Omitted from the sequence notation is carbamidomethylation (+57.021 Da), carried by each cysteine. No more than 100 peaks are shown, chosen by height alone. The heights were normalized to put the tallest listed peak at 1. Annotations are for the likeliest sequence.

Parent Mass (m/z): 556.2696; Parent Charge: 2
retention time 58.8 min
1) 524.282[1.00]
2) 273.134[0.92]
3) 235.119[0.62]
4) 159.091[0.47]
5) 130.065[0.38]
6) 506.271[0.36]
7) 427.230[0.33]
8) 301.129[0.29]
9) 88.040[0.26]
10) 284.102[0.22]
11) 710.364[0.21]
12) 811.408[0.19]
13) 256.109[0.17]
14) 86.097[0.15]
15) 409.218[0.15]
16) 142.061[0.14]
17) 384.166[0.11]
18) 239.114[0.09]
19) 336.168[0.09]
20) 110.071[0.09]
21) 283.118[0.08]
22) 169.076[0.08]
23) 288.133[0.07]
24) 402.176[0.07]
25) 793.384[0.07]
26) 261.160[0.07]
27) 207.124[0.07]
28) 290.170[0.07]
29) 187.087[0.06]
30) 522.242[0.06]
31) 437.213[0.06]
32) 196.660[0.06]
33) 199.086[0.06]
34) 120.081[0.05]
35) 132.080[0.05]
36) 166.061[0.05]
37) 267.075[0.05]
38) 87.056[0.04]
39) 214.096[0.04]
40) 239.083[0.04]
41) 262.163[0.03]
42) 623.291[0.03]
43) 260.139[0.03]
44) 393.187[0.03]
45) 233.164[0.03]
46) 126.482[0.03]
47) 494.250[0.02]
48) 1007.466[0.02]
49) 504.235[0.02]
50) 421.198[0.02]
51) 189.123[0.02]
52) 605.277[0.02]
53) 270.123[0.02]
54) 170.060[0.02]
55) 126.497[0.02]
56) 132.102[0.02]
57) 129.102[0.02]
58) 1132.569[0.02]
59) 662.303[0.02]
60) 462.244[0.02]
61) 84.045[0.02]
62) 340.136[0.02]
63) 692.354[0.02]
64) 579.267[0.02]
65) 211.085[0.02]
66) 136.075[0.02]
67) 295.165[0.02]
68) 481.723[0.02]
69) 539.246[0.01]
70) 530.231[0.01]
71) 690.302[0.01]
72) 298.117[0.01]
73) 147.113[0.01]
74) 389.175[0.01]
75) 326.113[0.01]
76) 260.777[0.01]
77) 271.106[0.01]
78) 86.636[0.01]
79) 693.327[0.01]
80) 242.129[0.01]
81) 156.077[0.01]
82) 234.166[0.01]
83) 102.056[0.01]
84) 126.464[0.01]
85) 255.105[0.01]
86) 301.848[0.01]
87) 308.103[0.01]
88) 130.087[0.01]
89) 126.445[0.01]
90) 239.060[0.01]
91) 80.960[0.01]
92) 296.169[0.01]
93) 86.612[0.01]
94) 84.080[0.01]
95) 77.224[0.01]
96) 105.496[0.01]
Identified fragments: 132.102 [y1] | 189.123 [y2] | 290.170 [y3] | 427.230 [y4] | 524.282 [y5] | 710.364 [y6] | 811.408 [y7] | 301.129 [b2] | 402.176 [b3] | 409.218 [y4-18] | 506.271 [y5-18] | 692.354 [y6-18] | 283.118 [b2-18] | 284.102 [b2-17] | 384.166 [b3-18] | 87.056 [a1] | 273.134 [a2] | 207.124 [internal-PH-28] | 235.119 [internal-PH] | 239.114 [internal-HT] | 260.139 [internal-WT-28] | 270.123 [internal-WT-18] | 288.133 [internal-WT] | 336.168 [internal-PHT] | 393.187 [internal-PHTG] | 421.198 [internal-WPH] | 522.242 [internal-TWPH] | 86.097 [L/I immonium] | 110.071 [H immonium] | 159.091 [W immonium]
Best candidate: NWTWPHTGL (0.99)
Theoretical neutral mass: 1110.5247 Da; Protein: Phosphoketolase (SMACR_06396, A0A8S8ZI62); Position in protein: 804-812; Observed mass: 1110.525 Da; Termini: one end was not made by the enzyme

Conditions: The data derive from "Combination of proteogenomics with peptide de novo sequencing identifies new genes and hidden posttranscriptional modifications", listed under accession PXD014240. Taxon: Sordaria macrospora. Recorded for this sample: strain: R19027 (wild type); genotype: wild type; genome: PRJNA391581; material: mycelium; time: 7 days; medium: BMM liquid medium; method: trypsin digestion, pH 8. Digestion of the proteins employed trypsin.